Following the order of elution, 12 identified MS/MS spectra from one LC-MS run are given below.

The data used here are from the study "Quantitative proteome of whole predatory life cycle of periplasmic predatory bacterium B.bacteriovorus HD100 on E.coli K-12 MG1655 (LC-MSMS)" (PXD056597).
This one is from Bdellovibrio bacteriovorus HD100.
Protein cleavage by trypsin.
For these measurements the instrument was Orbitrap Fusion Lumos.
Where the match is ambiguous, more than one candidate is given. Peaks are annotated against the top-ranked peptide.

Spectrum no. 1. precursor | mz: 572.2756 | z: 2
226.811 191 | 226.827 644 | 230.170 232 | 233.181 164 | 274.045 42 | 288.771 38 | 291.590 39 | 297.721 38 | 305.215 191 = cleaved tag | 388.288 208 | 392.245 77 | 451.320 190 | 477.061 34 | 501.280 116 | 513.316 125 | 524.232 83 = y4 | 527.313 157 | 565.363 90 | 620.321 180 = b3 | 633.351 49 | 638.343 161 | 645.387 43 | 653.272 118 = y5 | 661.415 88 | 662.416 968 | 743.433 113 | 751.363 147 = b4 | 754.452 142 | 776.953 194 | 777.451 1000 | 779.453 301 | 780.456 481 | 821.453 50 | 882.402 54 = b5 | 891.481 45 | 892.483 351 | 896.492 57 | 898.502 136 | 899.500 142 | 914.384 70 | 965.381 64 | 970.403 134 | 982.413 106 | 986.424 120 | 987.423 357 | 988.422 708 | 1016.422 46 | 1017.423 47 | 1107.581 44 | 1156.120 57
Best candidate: (+304.21)-GEEMMSR
Match confidence: 90%
Formula: C39[13C]7H79N11[15N]2O16S2
Explained intensity: 8%
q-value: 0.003

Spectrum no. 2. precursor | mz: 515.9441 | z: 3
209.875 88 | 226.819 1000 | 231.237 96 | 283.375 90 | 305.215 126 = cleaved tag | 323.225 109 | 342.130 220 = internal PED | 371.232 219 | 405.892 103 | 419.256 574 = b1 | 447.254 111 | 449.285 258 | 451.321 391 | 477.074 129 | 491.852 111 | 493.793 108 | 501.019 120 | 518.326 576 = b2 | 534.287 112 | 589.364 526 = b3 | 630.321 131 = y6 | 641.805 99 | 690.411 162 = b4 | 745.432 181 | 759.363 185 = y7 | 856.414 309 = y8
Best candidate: (+304.21)-NVATPEDPATAR
Match confidence: 99%
Formula: C59[13C]7H109N17[15N]2O23
Explained intensity: 46%
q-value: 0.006

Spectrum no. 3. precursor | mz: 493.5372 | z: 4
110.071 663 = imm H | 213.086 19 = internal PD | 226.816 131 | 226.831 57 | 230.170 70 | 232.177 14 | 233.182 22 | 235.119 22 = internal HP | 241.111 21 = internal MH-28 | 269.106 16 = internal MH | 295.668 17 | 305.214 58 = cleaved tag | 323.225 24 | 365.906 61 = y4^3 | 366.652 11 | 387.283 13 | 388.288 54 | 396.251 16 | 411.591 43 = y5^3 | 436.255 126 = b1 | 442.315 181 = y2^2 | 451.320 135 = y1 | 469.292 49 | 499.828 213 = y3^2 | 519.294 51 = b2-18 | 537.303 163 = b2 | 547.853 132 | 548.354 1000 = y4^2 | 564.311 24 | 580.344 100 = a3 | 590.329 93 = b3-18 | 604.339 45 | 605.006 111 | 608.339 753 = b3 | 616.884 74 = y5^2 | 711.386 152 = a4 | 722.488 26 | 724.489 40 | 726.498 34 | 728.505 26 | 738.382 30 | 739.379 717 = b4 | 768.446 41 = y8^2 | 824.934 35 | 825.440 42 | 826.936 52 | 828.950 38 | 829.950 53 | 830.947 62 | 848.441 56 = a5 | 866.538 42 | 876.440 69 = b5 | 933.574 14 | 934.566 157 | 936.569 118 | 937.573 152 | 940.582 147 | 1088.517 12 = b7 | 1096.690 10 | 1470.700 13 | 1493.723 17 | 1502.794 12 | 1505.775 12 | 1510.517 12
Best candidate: (+304.21)-MTAMHPDK(+304.21)K(+304.21)
Match confidence: 99%
Formula: C68[13C]21H150N16[15N]6O22S2
Explained intensity: 71%
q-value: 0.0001

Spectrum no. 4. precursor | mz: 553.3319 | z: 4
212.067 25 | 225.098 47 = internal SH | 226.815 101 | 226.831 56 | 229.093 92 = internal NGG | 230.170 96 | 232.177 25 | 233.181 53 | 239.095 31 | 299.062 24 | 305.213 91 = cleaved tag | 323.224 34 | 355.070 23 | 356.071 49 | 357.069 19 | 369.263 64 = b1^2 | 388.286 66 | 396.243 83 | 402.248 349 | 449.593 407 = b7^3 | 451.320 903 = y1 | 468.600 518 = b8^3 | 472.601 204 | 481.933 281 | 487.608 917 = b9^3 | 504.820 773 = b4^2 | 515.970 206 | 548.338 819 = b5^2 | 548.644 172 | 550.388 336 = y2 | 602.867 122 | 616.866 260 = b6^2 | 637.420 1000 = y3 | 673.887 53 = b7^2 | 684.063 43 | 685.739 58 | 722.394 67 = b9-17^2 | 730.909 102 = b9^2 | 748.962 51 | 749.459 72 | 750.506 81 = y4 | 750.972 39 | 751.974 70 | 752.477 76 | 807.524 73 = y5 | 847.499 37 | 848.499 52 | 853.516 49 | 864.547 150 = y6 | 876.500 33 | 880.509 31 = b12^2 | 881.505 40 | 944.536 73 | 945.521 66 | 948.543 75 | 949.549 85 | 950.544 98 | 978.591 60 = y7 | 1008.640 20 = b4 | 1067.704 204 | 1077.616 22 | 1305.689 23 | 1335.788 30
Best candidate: (+304.21)-K(+304.21)VGDSHNGGISVK(+304.21)
Match confidence: 99%
Formula: C78[13C]21H167N21[15N]6O28
Explained intensity: 67%
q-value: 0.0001

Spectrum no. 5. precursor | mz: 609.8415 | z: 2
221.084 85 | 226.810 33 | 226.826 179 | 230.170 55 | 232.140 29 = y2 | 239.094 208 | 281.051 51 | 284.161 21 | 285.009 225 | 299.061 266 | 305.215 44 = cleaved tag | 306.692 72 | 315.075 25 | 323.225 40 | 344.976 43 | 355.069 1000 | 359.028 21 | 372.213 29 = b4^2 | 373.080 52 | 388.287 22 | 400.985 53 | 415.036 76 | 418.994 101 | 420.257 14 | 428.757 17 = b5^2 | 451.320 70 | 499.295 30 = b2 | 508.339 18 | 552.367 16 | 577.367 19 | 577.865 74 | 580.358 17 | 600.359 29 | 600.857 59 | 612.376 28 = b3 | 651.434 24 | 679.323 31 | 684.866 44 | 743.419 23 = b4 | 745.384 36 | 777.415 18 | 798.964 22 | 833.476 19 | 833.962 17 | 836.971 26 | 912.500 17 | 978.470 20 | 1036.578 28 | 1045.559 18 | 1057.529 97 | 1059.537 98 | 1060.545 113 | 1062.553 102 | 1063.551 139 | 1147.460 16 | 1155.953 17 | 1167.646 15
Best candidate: (+304.21)-GHIMIMGR
Match confidence: 90%
Formula: C46[13C]7H92N14[15N]2O12S2
Explained intensity: 5%
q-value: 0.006

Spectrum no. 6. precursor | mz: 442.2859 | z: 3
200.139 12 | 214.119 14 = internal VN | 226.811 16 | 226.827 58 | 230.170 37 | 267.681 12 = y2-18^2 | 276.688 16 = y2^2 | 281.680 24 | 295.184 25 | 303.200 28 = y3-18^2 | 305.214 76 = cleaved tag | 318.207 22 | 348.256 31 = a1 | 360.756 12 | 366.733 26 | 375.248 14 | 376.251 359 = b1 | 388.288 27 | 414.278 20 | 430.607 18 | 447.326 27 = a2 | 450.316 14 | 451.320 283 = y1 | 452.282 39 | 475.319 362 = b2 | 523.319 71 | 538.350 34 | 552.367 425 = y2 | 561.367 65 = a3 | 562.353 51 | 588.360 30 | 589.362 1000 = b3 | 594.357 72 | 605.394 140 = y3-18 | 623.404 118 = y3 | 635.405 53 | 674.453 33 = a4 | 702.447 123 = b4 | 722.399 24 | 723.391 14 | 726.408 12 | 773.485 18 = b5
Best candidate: (+304.21)-AVNLATK(+304.21)
Match confidence: 99%
Formula: C47[13C]14H107N11[15N]4O16
Explained intensity: 81%
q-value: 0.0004

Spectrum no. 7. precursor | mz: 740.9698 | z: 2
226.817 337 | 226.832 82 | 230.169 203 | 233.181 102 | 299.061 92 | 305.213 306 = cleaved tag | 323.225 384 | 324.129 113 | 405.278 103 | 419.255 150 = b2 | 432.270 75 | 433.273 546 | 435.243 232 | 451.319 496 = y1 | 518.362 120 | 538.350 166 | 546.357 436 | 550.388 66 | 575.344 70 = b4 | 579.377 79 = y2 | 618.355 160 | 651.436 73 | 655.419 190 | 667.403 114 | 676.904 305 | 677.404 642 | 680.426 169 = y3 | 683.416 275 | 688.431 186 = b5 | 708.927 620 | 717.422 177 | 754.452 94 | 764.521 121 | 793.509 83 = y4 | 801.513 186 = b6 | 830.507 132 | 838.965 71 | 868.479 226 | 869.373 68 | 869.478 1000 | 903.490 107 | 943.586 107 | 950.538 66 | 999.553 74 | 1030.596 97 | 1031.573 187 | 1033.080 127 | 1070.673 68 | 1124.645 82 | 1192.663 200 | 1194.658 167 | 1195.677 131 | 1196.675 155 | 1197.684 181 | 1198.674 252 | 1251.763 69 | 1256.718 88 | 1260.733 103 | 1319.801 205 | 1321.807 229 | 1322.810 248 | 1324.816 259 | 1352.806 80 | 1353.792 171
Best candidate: (+304.21)-GGVGIITQK(+304.21)
Match confidence: 90%
Formula: C54[13C]14H119N13[15N]4O18
Explained intensity: 14%
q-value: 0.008
Another precursor seems to contribute: (+304.21)-NAQVLISK(+304.21) (2+, m/z 740.97): y2 538.350 | b3 618.355 | y3 651.436 | b4 717.422 | y4 764.521 | b5 830.507 | b6 943.586

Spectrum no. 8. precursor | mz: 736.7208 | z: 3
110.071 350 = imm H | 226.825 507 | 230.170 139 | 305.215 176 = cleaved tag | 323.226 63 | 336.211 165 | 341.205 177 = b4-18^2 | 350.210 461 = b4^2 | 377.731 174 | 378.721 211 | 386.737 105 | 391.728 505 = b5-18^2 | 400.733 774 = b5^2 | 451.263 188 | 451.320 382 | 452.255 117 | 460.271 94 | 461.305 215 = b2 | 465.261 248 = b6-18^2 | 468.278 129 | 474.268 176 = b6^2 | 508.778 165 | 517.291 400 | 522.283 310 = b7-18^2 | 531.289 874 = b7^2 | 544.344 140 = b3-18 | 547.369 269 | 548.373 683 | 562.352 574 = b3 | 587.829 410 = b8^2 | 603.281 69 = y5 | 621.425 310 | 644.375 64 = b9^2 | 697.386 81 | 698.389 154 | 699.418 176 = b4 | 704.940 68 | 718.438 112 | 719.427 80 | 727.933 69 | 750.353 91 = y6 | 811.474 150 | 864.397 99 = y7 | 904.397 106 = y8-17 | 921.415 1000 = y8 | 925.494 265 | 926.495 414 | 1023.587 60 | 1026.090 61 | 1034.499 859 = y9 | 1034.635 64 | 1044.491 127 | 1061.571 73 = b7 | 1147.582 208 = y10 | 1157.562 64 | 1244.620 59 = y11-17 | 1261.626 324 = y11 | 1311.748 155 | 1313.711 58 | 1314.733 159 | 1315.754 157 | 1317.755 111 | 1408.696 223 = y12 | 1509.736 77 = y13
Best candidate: (+304.21)-GVTHTFNIIGNFQGQDR
Match confidence: 99%
Formula: C91[13C]7H151N27[15N]2O29
Explained intensity: 58%
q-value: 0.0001

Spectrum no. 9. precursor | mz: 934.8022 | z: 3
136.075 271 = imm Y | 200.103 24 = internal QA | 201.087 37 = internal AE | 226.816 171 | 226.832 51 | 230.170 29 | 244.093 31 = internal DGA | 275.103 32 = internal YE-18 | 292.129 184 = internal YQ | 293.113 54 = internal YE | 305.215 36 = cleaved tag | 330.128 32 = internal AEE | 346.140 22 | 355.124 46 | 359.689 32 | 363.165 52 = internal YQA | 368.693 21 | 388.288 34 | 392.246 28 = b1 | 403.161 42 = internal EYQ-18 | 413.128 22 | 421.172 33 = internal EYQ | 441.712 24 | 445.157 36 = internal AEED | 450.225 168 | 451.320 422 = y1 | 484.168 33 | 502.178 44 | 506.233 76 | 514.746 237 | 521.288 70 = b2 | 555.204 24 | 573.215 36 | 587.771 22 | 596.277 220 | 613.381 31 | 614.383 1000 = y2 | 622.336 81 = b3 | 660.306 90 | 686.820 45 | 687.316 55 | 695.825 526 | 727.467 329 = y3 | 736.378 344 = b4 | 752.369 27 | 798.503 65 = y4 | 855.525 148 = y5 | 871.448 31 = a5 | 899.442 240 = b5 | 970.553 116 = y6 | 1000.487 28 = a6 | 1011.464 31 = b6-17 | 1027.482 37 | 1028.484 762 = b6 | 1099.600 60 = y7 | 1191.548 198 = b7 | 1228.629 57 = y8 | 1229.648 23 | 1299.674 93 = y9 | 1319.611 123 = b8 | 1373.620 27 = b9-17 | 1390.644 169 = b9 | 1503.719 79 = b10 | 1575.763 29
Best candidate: (+304.21)-SETNYEYQAIAEEDGAIYK(+304.21)
Match confidence: 99%
Formula: C112[13C]14H190N24[15N]4O43
Explained intensity: 71%
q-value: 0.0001

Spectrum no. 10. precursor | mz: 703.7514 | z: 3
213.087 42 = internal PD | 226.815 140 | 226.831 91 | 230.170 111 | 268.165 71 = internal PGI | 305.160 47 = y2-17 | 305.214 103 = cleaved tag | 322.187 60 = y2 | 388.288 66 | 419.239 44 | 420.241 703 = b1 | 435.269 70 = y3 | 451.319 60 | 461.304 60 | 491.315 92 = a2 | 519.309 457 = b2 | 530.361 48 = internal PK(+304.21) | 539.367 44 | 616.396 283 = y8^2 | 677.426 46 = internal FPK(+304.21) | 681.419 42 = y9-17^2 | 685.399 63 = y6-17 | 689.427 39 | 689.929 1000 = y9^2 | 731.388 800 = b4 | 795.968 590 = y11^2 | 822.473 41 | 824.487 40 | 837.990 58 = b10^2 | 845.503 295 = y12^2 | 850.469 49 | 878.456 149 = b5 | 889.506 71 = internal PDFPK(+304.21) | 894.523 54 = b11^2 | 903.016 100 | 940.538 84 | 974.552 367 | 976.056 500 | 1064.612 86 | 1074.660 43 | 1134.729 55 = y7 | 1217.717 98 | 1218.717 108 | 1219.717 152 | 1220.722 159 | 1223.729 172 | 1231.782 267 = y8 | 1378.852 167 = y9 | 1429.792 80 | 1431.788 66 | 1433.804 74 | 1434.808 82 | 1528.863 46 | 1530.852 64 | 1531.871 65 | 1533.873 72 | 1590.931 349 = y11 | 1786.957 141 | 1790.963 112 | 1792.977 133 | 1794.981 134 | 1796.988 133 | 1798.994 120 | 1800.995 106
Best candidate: (+304.21)-DVPDFPK(+304.21)PGIIFR
Match confidence: 99%
Formula: C88[13C]14H159N19[15N]4O24
Explained intensity: 59%
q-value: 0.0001

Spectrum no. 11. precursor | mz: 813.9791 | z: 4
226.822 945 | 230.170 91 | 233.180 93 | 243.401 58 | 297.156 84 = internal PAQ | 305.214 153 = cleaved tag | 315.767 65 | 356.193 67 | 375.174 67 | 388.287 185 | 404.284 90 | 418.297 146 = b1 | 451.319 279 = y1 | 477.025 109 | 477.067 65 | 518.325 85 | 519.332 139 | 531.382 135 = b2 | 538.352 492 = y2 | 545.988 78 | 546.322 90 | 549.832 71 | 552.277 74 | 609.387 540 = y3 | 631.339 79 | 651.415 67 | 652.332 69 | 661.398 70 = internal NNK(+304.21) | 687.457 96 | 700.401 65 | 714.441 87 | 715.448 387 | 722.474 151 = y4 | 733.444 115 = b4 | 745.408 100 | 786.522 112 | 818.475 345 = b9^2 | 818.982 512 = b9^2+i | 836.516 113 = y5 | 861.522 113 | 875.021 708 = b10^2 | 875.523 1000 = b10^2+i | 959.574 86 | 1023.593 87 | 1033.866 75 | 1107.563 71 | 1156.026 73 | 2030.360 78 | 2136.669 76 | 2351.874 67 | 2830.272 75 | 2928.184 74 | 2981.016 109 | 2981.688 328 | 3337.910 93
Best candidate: (+304.21)-LISDLENNK(+304.21)IPAQSSVVNLASK(+304.21)
Match confidence: 90%
Formula: C125[13C]21H249N31[15N]6O44
Explained intensity: 50%
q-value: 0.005

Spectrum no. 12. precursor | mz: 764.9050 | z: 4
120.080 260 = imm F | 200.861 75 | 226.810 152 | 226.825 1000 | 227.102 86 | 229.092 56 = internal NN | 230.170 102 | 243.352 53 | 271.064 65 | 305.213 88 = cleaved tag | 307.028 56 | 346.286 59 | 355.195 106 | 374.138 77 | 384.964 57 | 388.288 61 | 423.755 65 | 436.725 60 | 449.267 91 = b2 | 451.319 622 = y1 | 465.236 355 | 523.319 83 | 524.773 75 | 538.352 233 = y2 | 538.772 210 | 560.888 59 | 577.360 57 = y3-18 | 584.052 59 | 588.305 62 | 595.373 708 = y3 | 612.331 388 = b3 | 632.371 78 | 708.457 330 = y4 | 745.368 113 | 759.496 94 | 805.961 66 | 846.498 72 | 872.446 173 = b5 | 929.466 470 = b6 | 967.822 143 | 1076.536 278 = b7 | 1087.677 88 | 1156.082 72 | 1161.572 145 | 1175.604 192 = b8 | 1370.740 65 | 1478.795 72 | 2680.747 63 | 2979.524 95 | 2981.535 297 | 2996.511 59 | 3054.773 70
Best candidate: (+304.21)-GSYPYGFVVNSDNFVNNAVLGSK(+304.21)
Match confidence: 90%
Formula: C127[13C]14H212N30[15N]4O41
Explained intensity: 46%
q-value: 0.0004